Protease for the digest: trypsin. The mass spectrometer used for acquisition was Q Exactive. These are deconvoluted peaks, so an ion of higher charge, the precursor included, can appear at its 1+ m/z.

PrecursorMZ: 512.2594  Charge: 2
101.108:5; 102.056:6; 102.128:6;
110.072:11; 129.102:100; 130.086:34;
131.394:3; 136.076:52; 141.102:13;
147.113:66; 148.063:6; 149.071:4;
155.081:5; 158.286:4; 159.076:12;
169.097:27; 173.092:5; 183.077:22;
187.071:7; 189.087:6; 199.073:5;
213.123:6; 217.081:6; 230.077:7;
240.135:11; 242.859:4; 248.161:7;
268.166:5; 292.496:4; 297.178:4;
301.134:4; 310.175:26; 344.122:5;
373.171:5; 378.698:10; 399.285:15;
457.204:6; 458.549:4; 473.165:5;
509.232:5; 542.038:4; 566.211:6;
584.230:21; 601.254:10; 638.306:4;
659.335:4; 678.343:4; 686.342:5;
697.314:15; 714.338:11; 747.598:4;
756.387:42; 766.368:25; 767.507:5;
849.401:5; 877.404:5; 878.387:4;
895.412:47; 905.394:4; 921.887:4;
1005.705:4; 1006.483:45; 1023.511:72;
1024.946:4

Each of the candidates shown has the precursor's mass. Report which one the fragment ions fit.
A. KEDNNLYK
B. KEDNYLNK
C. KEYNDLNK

Answer: A
For the b and y ions, the match counts are 9 for A, 5 for B and 4 for C.

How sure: very high
Assignments: 101.108 a1 | 102.056 immonium E | 129.102 y1-H2O | 130.086 y1-NH3 | 136.076 immonium Y | 147.113 y1 | 240.135 b2-H2O | 301.134 b5²⁺ | 310.175 y2 | 373.171 b3 | 457.204 int DNNL | 473.165 int EDNN | 584.230 b5-NH3 | 601.254 b5 | 686.342 a6 | 697.314 b6-NH3 | 714.338 b6 | 766.368 y6 | 849.401 a7 | 877.404 b7 | 878.387 y7-NH3 | 895.412 y7 | 1023.511 p